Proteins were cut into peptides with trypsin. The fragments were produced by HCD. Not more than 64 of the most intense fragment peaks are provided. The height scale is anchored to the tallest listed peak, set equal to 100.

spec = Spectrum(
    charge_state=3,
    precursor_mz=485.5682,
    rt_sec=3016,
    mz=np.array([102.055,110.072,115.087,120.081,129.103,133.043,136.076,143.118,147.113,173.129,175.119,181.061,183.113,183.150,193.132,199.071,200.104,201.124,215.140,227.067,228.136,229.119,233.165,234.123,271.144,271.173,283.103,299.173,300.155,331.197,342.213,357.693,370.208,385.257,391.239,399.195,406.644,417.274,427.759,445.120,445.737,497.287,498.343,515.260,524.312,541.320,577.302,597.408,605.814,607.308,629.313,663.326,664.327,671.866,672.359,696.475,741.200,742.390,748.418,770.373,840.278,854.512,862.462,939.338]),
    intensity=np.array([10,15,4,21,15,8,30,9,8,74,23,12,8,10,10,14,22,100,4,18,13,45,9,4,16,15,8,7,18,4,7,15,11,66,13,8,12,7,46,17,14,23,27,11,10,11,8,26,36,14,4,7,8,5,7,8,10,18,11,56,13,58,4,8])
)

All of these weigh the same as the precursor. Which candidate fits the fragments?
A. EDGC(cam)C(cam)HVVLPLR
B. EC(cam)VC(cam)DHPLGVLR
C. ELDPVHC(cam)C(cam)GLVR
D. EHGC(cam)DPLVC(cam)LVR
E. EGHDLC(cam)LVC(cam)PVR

Candidate A: EDGC(cam)C(cam)HVVLPLR.

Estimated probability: 99%
Assigned peaks: 102.055 is a1, 110.072 is H immonium, 133.043 is C(cam) immonium, 175.119 is y1, 193.132 is y3(2+), 227.067 is b2-H2O, 271.173 is y2-NH3, 385.257 is y3, 417.274 is y7(2+), 497.287 is y8(2+), 498.343 is y4, 577.302 is y9(2+), 597.408 is y5, 605.814 is y10(2+), 663.326 is y11(2+), 696.475 is y6, 840.278 is b7-H2O, 939.338 is b8-H2O